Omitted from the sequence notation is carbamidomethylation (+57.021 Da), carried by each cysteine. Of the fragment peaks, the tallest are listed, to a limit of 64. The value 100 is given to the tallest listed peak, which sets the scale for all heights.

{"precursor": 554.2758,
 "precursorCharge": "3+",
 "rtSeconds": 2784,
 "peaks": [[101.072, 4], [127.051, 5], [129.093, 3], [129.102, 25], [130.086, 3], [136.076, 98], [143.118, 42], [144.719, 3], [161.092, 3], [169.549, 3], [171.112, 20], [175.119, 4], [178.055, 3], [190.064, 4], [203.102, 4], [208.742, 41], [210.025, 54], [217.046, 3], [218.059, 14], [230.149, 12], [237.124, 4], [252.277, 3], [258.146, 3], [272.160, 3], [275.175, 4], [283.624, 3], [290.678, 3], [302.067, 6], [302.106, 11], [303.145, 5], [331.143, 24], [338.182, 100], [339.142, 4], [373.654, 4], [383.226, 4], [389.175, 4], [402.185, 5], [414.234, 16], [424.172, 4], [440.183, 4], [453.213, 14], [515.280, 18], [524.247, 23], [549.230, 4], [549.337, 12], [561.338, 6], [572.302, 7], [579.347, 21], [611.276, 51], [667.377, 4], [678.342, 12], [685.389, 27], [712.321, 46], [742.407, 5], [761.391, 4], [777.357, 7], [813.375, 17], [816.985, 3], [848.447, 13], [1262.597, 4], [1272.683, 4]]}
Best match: AVTKN(+0.98)GIYTTSADYR
Confidence: 0.98
Molecular formula: C72H113N19O26
Monoisotopic mass: 1659.8104 Da
Explained intensity: 61%
Cleavages seen: 12 of 14
Source protein: Aminopeptidase (BSQ49_02740, A0A3S6QNL7)
Protein's organism: Liquorilactobacillus hordei
Neutral mass: 1659.806 Da
Peak assignments:
mz,ion
175.12,y1
338.18,y2
453.21,y3
524.25,y4
611.28,y5
712.32,y6
813.38,y7
171.11,b2
272.16,b3
515.28,b5
258.15,b5²⁺
572.30,b6
685.39,b7
848.45,b8
383.23,b4-NH3
667.38,b7-H2O
143.12,a2
203.10,int. TT
230.15,int. TK
414.23,int. KN(+0.98)GI
136.08,immonium Y

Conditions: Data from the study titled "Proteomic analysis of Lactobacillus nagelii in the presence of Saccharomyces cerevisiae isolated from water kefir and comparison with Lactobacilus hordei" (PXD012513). Experimental condition: organism: Liquorilactobacillus hordei; strain: TMW 1.1822; material: whole culture cells; treatment: none (single culture); time: 10 hour; medium: water kefir medium. Protease: trypsin. Spectra were recorded on Q Exactive HF using HCD fragmentation.